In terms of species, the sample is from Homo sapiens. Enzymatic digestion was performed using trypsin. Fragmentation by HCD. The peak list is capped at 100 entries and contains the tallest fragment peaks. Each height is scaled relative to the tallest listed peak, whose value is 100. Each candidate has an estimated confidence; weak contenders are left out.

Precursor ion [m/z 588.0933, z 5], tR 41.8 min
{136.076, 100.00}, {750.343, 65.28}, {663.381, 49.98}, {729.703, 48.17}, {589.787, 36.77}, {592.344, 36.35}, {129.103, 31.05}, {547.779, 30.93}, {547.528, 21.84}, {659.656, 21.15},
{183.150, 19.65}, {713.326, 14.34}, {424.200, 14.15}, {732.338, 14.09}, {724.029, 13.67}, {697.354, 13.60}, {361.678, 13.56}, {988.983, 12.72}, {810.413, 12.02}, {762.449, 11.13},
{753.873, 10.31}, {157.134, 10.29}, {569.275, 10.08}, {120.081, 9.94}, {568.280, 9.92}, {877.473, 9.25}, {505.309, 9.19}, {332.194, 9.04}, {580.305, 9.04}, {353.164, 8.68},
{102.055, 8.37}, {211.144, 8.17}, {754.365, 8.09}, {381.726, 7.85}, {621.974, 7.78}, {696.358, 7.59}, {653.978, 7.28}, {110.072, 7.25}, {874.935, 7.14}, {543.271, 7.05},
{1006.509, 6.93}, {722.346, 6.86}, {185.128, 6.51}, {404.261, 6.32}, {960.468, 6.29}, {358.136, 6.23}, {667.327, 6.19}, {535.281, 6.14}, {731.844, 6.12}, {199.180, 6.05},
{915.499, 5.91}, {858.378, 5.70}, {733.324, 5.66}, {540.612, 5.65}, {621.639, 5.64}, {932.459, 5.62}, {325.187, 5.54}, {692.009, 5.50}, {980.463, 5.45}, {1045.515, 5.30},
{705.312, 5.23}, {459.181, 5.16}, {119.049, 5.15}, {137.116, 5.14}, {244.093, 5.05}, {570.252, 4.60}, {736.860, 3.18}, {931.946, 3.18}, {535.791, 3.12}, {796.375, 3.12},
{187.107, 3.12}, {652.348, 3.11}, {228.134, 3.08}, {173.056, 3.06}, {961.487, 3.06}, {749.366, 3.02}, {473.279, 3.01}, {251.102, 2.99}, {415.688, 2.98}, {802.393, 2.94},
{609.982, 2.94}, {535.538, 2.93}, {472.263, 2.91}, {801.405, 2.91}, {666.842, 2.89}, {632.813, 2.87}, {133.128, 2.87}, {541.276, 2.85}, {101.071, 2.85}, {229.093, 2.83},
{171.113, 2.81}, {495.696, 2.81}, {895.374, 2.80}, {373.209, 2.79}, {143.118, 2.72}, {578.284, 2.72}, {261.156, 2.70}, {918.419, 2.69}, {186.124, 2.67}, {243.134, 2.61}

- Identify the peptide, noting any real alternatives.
  #1 KTGQGDYPLNNELDKEQEDVASTTRK, 99%

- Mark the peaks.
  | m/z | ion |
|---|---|
| 101.071 | Q immonium |
| 102.055 | E immonium |
| 129.103 | y1-H2O+ |
| 136.076 | Y immonium |
| 143.118 | int. VA-CO |
| 171.113 | int. VA |
| 173.056 | int. GD |
| 183.150 | int. PL-CO |
| 211.144 | int. PL |
| 228.134 | int. LN |
| 229.093 | int. NN |
| 243.134 | int. EL |
| 244.093 | int. NE |
| 325.187 | int. PLN |
| 332.194 | y6++ |
| 358.136 | int. NNE |
| 373.209 | y7-NH3++ |
| 381.726 | y7++ |
| 404.261 | y3+ |
| 415.688 | b8-NH3++ |
| 424.200 | b8++ |
| 505.309 | y4+ |
| 540.612 | y14+++ |
| 569.275 | b6-H2O+ |
| 570.252 | b6-NH3+ |
| 592.344 | y5+ |
| 621.639 | y16+++ |
| 621.974 | y16+++ isotope |
| 659.656 | y17+++ |
| 663.381 | y6+ |
| 696.358 | y12++ |
| 697.354 | y18+++ |
| 722.346 | a7+ |
| 729.703 | y19+++ |
| 732.338 | b7-H2O+ |
| 733.324 | b7-NH3+ |
| 750.343 | b7+ |
| 753.873 | y13++ |
| 762.449 | y7+ |
| 801.405 | y14-H2O++ |
| 810.413 | y14++ |
| 874.935 | y15++ |
| 877.473 | y8+ |
| 931.946 | y16++ |
| 960.468 | b9+ |
| 980.463 | y17-NH3++ |
| 988.983 | y17++ |
| 1006.509 | y9+ |
| 1045.515 | y18++ |

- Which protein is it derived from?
  E3 UFM1-protein ligase 1 (UFL1, O94874), residues 745 to 770.

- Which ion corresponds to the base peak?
  The ion Y immonium gives the peak at m/z 136.076; it corresponds to the immonium ion of tyrosine.